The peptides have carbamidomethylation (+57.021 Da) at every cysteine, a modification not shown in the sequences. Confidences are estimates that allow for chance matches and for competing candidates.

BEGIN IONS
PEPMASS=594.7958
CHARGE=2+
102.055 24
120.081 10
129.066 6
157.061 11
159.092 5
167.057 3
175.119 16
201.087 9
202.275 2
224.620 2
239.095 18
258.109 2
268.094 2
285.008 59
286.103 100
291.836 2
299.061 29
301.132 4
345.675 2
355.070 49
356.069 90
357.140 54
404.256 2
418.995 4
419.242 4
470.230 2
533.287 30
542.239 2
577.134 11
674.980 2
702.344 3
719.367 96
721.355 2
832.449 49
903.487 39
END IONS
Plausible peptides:
1. (+27.99)-GAEALWNMLR | strong
Modified residues: formylation on the N-terminus; Backbone bonds with an ion: 7 of 9; From protein: Acetyl-CoA carboxylase, putative (Tb08.10K10.720, Q57YR7); Position in protein: 773-782
Assigned peaks: 175.119 [y1], 419.242 [y3], 533.287 [y4], 719.367 [y5], 832.449 [y6], 903.487 [y7], 157.061 [b2], 286.103 [b3], 357.140 [b4], 470.230 [b5], 702.344 [y5-17], 268.094 [b3-18], 129.066 [a2], 258.109 [a3], 201.087 [int. AE], 301.132 [int. WN], 102.055 [Imm-E], 159.092 [Imm-W]

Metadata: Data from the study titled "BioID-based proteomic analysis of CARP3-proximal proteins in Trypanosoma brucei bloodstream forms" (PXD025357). The analysed material came from Trypanosoma brucei. Experimental condition: material: cells; time: bloodstream form. Peptides were produced with trypsin as the protease. Instrument = Q Exactive. Peaks come from MaxQuant's processed lists, in which most multiply charged fragments are given as 1+.